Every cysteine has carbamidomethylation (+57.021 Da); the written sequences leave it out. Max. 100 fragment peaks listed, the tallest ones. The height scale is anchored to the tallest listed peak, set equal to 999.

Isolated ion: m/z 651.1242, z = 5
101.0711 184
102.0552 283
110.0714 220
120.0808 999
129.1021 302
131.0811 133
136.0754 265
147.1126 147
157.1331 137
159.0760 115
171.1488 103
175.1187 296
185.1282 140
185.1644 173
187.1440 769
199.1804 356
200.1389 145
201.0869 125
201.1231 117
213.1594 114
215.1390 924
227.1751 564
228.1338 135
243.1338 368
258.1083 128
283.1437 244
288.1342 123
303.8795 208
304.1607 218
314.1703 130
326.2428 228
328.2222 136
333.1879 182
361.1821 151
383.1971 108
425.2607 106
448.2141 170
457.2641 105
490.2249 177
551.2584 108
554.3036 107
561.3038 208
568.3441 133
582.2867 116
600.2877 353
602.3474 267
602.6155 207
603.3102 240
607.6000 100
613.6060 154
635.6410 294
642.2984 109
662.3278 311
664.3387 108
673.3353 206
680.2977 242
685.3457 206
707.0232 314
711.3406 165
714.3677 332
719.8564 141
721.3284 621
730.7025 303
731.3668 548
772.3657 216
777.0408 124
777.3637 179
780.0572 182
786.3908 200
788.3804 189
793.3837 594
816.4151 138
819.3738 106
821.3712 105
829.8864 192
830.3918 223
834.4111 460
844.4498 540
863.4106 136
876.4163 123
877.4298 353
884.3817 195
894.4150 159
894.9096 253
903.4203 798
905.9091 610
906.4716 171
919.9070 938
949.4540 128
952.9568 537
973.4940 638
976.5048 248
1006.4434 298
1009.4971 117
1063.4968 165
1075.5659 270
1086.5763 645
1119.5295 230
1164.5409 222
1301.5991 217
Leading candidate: LEGDHQLIQEALVFDNKHTNYTMEHIR (confidence 0.99)
Modifications: none
Explained intensity: 35%
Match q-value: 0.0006
Protein: Alpha-actinin-2 (ACTN2, P35609)
Location: 695-721
Precursor neutral mass: 3250.585 Da
Marked peaks:
m/z 101.0711: imm Q
m/z 102.0552: imm E
m/z 110.0714: imm H
m/z 120.0808: imm F
m/z 136.0754: imm Y
m/z 175.1187: y1
m/z 215.1390: a2
m/z 243.1338: b2
m/z 314.1703: internal-EAL
m/z 425.2607: y3
m/z 554.3036: y4
m/z 582.2867: b10++
m/z 602.6155: y14+++
m/z 635.6410: y15+++
m/z 642.2984: y10-H2O++
m/z 673.3353: y16+++
m/z 680.2977: b6
m/z 685.3457: y5
m/z 786.3908: y6
m/z 793.3837: b7
m/z 821.3712: y13-NH3++
m/z 829.8864: y13++
m/z 830.3918: y13++ iso1
m/z 894.4150: y14-H2O++
m/z 894.9096: y14-NH3++
m/z 903.4203: y14++
m/z 906.4716: b8
m/z 949.4540: y7
m/z 952.9568: y15++
m/z 1009.4971: y16++
m/z 1063.4968: y8
m/z 1164.5409: y9
m/z 1301.5991: y10

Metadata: Origin (species): Homo sapiens. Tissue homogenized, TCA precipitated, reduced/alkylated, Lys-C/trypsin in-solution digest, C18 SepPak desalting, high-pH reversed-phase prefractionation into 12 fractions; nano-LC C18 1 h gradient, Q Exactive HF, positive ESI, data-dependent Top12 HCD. Sample conditions: material: right atrium biopsy; clinical group: mitral valve regurgitation; fraction: 7. enzyme=trypsin. Peptide fragmentation: HCD.